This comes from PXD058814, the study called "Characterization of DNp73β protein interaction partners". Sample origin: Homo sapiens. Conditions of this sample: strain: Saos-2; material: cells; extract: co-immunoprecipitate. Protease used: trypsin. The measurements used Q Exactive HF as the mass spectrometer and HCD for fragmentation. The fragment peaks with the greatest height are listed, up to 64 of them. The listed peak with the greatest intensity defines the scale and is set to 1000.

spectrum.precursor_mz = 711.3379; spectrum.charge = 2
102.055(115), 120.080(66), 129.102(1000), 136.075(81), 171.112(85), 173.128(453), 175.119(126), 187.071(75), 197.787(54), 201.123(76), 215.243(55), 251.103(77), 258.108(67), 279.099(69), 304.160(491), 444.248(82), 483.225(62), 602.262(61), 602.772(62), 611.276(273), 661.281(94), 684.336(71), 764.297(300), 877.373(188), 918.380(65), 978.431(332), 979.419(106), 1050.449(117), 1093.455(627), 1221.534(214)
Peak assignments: y1 +R = 175.12, y2 +E = 304.16, y5 +NQD = 661.28, y6 +C = 764.30, y7 +I = 877.37, y8 +T = 978.43, y9 +D = 1093.46, y10 +K = 1221.53, y10 2+ = 611.28, b2 +SI = 201.12, b4 +KD = 444.25, y10-NH3 2+ = 602.77, a2 = 173.13, immonium E = 102.06
Putative peptide: SIKDTICNQDER
Conf.: 99%
Chemical formula: C56H96N18O23S
Intensity explained: 62%
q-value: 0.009
From protein: Coronin-1C (CORO1C, Q9ULV4)
Residues: 450-461
Measured neutral mass: 1420.661 Da
Stretches of unproven order: S1-I2, N8-D10